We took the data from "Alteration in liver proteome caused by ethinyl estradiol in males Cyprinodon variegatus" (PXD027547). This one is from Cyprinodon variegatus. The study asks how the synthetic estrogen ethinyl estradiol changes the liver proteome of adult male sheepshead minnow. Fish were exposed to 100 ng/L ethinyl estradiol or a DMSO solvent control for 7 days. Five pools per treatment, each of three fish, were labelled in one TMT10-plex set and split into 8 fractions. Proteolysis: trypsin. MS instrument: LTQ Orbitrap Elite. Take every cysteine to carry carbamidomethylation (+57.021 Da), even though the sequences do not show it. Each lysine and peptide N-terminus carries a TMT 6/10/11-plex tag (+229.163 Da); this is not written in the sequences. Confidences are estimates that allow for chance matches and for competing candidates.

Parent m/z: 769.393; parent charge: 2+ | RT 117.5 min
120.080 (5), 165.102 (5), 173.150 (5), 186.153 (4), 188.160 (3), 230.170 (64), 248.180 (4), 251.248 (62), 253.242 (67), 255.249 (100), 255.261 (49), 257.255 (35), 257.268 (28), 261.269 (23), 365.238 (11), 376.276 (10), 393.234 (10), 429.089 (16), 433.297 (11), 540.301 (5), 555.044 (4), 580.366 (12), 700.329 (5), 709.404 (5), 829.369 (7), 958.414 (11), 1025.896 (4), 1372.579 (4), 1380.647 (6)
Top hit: YFCEEFGK, confident, 99%
Modified residues: only the fixed ones | Formula: C66[13C]8H106N12[15N]2O19S | Explained intensity: 27% | Bond coverage: 7 of 7 | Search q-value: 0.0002 | Taxon: Cyprinodon variegatus
Peak identities: 120.08 -> F immonium | 230.17 -> cleaved tag | 365.24 -> a1 | 376.28 -> y1 | 393.23 -> b1 | 433.30 -> y2 | 540.30 -> b2 | 580.37 -> y3 | 700.33 -> b3 | 709.40 -> y4 | 829.37 -> b4 | 958.41 -> b5